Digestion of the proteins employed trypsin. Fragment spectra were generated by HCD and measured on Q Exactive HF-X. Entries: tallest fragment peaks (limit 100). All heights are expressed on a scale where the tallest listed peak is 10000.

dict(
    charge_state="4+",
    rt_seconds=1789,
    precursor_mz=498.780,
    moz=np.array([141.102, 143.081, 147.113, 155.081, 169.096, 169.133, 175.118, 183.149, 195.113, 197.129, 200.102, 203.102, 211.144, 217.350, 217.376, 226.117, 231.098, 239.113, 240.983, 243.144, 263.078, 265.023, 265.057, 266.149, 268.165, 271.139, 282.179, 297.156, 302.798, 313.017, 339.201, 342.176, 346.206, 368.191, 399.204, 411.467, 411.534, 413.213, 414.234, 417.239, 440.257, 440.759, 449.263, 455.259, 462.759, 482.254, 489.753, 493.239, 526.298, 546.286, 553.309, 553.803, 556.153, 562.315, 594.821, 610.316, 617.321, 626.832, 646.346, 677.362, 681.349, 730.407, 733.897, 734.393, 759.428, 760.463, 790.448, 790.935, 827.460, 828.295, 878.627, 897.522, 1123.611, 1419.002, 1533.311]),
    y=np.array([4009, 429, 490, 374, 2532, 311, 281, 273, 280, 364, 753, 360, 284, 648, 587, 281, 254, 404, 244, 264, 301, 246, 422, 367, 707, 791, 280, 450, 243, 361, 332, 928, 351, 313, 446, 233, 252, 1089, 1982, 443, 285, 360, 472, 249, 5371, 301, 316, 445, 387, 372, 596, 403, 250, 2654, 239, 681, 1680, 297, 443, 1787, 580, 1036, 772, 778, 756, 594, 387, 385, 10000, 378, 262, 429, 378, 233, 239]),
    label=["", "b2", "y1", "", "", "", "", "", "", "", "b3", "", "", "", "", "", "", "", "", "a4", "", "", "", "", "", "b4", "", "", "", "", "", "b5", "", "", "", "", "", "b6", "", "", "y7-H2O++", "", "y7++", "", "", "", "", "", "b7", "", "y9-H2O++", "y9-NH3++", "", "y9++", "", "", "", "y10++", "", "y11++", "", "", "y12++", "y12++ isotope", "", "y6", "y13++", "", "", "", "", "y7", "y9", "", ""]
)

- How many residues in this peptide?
  19 amino acid residues.

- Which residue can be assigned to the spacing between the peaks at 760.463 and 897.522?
  Observed 137.059, residue mass 137.059, matched to histidine (H).

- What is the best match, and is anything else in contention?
  AAGAAAIITEPEHTKERVK (prob. 90%)

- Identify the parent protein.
  Protein RCC2 (Rcc2, Q8BK67), residues 76 to 94.